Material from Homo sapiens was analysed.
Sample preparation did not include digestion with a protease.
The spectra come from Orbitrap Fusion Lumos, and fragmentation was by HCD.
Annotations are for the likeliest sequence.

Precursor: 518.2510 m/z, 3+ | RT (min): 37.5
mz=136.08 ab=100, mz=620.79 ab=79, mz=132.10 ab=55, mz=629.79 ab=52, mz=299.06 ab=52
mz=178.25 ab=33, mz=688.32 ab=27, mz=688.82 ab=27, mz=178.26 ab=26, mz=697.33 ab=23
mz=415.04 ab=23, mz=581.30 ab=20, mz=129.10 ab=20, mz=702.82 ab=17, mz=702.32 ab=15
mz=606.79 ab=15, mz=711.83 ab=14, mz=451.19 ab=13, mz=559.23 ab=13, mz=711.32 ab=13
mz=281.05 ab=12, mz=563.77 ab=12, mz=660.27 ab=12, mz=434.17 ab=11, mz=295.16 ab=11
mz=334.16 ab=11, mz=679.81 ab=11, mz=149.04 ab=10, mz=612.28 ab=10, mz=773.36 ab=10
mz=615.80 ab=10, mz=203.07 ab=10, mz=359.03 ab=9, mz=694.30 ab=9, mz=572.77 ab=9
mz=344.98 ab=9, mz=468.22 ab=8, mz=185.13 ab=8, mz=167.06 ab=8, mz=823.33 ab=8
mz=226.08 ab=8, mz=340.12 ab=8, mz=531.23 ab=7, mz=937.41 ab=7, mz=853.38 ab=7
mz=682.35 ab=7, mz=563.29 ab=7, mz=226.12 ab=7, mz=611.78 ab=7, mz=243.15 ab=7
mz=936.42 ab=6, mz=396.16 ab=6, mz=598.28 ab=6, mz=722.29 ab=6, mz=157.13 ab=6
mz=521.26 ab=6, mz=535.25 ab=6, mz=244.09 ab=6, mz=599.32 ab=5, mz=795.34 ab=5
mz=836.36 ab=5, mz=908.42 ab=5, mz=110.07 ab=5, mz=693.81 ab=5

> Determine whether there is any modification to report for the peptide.
No, there is none to report.

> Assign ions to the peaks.
y1 at 132.10, y2 at 295.16, y7 at 853.38, b2 at 244.09, b5 at 599.32, b10++ at 572.77, b11++ at 629.79, b12++ at 711.32, y7-NH3 at 836.36, y8-H2O at 936.42, y8-NH3 at 937.41, b2-H2O at 226.08, b3-H2O at 340.12, b4-H2O at 468.22, b5-H2O at 581.30, b6-H2O at 682.35, b9-H2O++ at 535.25, b10-H2O++ at 563.77, b11-H2O++ at 620.79, b12-H2O++ at 702.32, internal NK at 243.15, internal SHGN at 396.16, imm. H at 110.07, imm. Y at 136.08, b12-H2O++ 13C at 702.82, b12++ 13C at 711.83

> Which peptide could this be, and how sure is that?
ENNKLTYSHGNYL, 99%

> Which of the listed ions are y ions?
y1, y2 and y7.

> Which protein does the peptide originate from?
Vesicle-associated membrane protein 7 (VAMP7, P51809), residues 39 to 51.